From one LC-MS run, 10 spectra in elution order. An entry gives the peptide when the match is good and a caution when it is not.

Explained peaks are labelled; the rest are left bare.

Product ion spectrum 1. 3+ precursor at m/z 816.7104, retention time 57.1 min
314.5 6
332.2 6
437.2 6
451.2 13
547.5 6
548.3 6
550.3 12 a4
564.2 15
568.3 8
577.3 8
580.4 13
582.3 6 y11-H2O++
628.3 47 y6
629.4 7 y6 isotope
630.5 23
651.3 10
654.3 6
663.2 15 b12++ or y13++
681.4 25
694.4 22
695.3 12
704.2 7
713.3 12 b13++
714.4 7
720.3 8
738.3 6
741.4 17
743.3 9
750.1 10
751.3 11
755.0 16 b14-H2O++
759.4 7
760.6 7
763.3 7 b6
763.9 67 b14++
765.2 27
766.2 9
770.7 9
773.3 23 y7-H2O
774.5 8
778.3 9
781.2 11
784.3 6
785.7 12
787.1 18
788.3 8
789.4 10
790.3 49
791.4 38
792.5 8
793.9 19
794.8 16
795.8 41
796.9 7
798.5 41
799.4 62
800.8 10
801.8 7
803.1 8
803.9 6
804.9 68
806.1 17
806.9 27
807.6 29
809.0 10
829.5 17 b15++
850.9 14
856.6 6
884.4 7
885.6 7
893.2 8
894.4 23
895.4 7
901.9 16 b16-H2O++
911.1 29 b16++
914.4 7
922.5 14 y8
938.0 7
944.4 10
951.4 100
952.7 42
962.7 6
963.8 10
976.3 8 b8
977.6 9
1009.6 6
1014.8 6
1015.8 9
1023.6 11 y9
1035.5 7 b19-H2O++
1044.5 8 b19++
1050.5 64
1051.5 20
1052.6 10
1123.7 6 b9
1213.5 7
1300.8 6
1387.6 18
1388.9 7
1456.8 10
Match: K(cm)DLYANNVM(ox)SGGTTMYPGIADR (confidence 35%)

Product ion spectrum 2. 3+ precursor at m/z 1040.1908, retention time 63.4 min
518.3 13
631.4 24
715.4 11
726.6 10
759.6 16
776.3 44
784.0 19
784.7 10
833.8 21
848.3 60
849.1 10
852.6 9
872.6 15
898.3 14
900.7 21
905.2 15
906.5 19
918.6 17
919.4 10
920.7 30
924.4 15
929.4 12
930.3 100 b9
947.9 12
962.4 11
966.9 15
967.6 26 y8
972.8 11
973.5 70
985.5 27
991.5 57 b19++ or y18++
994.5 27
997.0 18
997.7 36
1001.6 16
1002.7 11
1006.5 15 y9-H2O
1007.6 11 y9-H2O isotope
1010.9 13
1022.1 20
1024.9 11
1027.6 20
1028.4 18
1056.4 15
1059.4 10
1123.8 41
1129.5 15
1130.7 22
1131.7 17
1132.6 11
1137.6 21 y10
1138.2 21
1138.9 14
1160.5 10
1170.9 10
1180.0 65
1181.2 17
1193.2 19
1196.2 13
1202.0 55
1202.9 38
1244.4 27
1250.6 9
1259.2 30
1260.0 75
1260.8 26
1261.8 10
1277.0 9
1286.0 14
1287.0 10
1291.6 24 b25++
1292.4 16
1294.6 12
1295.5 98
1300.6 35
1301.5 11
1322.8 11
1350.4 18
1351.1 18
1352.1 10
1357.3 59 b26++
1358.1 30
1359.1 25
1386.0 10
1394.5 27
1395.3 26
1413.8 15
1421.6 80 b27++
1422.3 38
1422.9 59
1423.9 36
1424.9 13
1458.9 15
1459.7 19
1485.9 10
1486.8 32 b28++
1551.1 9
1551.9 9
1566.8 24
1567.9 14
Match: ASNGDAWVEAHGKLYSPSQ(-nh3)IGAFVLMKMK (confidence 55%)

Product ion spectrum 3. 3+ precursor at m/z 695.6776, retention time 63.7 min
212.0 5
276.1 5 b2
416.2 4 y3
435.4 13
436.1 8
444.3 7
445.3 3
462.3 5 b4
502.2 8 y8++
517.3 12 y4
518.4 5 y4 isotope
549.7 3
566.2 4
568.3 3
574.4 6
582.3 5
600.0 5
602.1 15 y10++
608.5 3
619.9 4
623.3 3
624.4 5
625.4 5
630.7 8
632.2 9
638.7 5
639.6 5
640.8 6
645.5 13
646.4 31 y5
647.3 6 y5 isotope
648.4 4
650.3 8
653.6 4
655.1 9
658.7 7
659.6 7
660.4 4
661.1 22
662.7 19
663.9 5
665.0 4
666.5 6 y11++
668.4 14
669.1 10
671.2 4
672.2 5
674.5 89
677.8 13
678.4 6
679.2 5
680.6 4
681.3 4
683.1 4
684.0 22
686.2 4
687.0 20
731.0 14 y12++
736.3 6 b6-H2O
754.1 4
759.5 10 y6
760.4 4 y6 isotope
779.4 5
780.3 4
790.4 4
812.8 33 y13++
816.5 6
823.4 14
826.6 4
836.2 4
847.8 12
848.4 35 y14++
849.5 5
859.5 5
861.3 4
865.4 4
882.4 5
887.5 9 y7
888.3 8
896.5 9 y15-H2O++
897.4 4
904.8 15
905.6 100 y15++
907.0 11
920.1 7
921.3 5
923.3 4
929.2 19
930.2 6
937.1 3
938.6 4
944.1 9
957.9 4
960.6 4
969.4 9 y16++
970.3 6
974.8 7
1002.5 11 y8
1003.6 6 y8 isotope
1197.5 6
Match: M(ox)KN(deam)AYEESLDQLETLKR (confidence 90%)
Mass error: +0.7 ppm | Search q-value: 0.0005

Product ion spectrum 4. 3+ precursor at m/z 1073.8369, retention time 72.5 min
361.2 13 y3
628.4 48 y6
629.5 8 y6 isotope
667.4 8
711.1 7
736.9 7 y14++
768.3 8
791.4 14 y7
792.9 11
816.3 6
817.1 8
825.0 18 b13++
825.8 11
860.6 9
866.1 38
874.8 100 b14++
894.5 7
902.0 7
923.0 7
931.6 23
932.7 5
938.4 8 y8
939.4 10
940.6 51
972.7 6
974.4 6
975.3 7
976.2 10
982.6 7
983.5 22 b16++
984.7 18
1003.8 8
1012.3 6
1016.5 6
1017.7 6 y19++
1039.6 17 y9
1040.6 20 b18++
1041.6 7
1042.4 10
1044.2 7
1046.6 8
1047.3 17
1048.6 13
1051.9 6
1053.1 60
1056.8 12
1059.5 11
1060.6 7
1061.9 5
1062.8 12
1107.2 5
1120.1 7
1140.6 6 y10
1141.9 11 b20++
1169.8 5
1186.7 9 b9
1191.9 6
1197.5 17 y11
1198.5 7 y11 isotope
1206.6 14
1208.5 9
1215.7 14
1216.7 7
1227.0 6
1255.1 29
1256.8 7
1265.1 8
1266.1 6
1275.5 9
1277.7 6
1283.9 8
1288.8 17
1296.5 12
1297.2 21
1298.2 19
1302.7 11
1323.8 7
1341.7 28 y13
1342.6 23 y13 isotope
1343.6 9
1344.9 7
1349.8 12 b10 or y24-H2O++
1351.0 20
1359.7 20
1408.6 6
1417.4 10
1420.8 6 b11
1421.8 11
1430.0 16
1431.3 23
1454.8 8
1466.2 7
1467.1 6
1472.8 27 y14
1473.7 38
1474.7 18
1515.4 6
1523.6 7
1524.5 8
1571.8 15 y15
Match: C(cam)DIDIRK(cam)DLYANNVMSGGTTM(ox)YPGIADR (confidence 25%) / (cam)-C(cam)DIDIRKDLYANNVMSGGTTM(ox)YPGIADR (confidence 25%) / C(cam)DIDIRKD(cam)LYANNVMSGGTTM(ox)YPGIADR (confidence 5%) / C(cam)DID(cam)IRKDLYANNVMSGGTTM(ox)YPGIADR (confidence 5%)
The peaks do not settle the modification site.

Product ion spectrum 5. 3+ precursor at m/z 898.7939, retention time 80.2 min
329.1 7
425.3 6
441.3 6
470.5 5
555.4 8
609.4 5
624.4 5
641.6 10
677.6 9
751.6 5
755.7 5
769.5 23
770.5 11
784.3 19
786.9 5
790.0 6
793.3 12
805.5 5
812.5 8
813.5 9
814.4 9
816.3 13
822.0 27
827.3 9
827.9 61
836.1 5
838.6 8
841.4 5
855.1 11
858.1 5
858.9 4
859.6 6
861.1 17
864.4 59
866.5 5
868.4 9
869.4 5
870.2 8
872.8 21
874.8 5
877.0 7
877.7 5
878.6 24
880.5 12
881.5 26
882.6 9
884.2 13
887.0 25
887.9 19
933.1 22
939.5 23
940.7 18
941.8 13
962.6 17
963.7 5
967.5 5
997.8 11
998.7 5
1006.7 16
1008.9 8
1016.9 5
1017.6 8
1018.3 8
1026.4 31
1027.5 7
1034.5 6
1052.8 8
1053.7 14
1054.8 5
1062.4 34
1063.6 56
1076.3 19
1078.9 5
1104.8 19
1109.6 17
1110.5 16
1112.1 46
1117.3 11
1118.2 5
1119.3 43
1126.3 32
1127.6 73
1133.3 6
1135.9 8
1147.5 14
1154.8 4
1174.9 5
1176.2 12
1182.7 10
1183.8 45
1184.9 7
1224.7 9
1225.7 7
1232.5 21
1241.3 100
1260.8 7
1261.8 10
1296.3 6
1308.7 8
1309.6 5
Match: no confident match

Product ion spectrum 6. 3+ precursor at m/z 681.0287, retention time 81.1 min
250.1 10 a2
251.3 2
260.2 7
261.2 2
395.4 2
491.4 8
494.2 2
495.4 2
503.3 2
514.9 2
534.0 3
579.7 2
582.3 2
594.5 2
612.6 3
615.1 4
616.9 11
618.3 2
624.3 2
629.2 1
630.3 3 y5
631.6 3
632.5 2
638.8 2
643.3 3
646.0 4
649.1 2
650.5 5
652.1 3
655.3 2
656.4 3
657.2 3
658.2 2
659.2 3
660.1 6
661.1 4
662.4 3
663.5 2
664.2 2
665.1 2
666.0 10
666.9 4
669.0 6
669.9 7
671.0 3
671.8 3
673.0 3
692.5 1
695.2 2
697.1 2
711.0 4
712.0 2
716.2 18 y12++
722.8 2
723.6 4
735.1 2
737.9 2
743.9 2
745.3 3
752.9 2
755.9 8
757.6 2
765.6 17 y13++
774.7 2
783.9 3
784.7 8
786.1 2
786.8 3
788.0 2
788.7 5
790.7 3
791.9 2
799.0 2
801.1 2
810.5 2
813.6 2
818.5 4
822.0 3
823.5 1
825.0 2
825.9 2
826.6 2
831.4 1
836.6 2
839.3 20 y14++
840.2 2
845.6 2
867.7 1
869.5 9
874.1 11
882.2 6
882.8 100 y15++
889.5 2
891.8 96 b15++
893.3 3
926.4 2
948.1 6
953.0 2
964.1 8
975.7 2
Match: (cam)-GYSFVTTAEREIVRDIK (confidence 85%)
Mass error: +0.1 ppm | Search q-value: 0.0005

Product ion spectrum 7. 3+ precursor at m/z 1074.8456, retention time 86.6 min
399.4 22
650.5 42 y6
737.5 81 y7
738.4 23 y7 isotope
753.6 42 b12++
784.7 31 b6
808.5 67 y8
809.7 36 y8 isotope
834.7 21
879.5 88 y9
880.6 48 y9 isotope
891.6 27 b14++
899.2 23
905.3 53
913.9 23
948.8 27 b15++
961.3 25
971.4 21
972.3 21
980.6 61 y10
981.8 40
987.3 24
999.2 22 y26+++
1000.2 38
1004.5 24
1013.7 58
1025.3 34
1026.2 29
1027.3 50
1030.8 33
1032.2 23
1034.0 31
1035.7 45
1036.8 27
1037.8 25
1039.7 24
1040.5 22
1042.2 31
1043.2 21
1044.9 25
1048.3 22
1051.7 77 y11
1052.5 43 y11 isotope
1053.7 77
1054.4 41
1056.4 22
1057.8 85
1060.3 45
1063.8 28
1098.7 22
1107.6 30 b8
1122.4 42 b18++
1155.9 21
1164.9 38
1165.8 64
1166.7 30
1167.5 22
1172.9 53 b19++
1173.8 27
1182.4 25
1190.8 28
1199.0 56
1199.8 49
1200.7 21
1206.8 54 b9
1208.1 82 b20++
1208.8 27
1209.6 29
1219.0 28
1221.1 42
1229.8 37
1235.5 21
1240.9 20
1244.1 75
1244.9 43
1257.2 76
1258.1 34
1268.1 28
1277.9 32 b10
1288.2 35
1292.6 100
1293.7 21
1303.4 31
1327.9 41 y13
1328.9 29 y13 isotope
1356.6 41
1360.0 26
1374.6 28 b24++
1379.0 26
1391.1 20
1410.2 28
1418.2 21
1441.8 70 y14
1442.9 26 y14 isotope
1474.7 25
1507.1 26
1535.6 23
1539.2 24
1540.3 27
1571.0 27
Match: DIKEK(cam)LC(cam)YVALDFENEM(ox)ATAASSSSLEK (confidence 20%) / DIK(cam)EKLC(cam)YVALDFENEM(ox)ATAASSSSLEK (confidence 20%) / (cam)-DIKEKLC(cam)YVALDFENEM(ox)ATAASSSSLEK (confidence 10%) / DIKE(cam)KLC(cam)YVALDFENEM(ox)ATAASSSSLEK (confidence 5%)
The peaks do not settle the modification site.

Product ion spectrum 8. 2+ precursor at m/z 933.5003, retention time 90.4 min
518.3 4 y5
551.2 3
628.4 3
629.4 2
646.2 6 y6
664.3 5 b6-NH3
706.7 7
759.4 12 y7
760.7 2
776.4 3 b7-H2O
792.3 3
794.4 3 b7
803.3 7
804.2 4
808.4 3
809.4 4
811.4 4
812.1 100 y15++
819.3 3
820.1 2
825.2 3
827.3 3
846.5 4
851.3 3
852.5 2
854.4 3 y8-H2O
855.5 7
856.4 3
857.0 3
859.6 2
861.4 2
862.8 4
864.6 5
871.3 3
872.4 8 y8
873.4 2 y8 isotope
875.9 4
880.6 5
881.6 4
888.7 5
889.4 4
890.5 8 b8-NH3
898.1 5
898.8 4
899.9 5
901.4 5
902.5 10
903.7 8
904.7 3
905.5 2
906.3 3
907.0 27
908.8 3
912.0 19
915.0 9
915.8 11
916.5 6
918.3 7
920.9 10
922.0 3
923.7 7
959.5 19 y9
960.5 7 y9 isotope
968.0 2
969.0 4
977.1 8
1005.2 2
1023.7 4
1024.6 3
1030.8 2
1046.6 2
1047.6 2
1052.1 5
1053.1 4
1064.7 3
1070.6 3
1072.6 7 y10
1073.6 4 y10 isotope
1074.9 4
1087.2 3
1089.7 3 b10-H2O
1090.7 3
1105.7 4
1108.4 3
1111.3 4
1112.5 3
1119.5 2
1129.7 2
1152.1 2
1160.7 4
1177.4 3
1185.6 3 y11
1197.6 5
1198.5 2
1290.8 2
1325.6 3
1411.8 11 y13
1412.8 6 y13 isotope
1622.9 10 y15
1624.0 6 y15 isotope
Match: (cam)-VSPNPELLSLLQNAEGK (confidence 70%)

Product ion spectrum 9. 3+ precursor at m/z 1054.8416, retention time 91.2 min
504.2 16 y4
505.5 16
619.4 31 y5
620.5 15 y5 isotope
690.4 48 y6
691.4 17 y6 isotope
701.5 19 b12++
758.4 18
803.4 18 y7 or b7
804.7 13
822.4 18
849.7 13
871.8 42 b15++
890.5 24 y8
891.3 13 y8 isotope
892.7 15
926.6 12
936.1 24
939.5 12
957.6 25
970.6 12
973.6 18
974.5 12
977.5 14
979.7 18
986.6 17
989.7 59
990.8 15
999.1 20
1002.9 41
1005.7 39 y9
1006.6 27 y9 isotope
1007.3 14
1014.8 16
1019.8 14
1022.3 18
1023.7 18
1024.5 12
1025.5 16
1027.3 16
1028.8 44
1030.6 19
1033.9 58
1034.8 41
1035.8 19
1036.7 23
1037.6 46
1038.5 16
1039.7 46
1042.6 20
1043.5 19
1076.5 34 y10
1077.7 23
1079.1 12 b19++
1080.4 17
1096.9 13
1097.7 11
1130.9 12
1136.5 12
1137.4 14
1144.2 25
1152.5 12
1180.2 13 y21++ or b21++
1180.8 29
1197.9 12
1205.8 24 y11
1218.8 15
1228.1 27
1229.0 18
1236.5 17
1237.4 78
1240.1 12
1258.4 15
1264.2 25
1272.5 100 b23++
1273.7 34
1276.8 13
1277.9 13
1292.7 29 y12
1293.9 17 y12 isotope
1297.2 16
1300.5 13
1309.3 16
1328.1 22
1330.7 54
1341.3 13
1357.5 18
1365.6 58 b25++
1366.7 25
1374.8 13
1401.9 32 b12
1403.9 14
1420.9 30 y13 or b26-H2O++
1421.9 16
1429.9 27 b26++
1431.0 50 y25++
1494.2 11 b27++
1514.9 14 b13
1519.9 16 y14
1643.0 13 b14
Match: MVALMQEKNDLQLQVQSEADSLADAEER with an M+1 precursor (confidence 60%) / MVALMQ(deam)EKNDLQLQVQSEADSLADAEER (confidence 10%) / MVALMQEKN(deam)DLQLQVQSEADSLADAEER (confidence 5%)

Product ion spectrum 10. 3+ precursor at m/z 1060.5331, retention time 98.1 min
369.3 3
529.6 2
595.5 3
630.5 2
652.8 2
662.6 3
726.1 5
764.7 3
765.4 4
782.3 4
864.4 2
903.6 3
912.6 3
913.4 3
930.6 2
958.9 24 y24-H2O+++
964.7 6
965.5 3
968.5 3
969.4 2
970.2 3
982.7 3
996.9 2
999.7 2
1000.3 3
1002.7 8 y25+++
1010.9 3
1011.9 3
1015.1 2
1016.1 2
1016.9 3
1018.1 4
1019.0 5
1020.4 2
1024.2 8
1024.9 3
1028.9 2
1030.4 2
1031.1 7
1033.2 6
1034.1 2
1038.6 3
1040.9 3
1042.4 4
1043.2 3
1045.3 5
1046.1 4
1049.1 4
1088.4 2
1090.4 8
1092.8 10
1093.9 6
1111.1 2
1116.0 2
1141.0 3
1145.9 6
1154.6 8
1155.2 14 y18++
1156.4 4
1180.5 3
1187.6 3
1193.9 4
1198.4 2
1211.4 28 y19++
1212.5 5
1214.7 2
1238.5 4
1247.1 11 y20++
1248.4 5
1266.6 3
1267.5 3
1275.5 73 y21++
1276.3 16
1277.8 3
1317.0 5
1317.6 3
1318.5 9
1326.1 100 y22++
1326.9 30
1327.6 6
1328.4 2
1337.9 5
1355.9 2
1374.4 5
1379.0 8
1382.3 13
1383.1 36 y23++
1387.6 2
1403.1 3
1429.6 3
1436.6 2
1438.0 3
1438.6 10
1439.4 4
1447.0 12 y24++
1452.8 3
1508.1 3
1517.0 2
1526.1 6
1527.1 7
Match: SSIQITGALEDQMNQLKQ(deam)YEHNIINYK (confidence 25%) / SSIQITGALEDQMNQLKQYEHN(deam)IINYK (confidence 25%) / SSIQITGALEDQMNQLKQYEHNIIN(deam)YK (confidence 15%) / SSIQITGALEDQMN(deam)QLKQYEHNIINYK (confidence 10%)
The peaks do not settle the modification site.

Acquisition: Sample: Mus musculus. Proteomic study of mouse soleus muscle under altered gravity (spaceflight, hypergravity and hindlimb unloading) to find gravity-responsive proteins linked to muscle and bone loss. Muscles from male C57BL/6J mice were analysed against matched controls, and soluble and insoluble protein fractions appear to have been measured separately. Digested with trypsin. Which instrument and fragmentation? LTQ Orbitrap Elite and CID. Fragments were measured at unit resolution, so match them within 0.5 m/z.